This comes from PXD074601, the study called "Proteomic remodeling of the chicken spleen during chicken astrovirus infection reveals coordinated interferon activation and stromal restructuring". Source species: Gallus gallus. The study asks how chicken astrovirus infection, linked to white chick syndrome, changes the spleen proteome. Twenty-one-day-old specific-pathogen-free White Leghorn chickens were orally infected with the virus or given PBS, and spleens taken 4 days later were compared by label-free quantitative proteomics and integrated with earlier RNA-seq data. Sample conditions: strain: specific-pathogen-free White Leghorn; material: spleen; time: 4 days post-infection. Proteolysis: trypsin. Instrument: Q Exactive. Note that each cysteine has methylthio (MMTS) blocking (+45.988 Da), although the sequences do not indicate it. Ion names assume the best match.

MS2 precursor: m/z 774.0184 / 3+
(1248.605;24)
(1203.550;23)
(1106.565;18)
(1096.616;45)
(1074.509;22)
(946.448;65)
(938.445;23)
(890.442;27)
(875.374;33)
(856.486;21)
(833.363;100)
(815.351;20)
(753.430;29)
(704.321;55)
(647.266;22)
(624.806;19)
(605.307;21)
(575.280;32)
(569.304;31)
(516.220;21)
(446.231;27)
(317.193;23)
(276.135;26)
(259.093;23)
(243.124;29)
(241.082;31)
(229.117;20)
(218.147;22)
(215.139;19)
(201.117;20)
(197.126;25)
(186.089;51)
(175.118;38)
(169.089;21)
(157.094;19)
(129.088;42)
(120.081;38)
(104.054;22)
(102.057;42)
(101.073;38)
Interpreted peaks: 175.118 [y1], 317.193 [y3], 446.231 [y4], 575.280 [y5], 704.321 [y6], 833.363 [y7], 946.448 [y8], 1074.509 [y9], 1203.550 [y10], 516.220 [b4], 647.266 [b5], 875.374 [b7], 815.351 [y7-H2O], 229.117 [internal LD], 241.082 [internal EE-H2O], 259.093 [internal EE], 104.054 [imm M]
Hits:
  MQQQMLDLEEQLEEEEAAR (secure, 99%)
Modifications: none; Calculated monoisotopic mass: 2319.0359 Da; Error: -1.1 ppm; Matched intensity: 47%; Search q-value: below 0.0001; Protein match: Myosin-11 (MYH11, P10587); Position in protein: 954-972; Residues whose order the peaks leave open: M1-Q4, L6-D7, L8-E9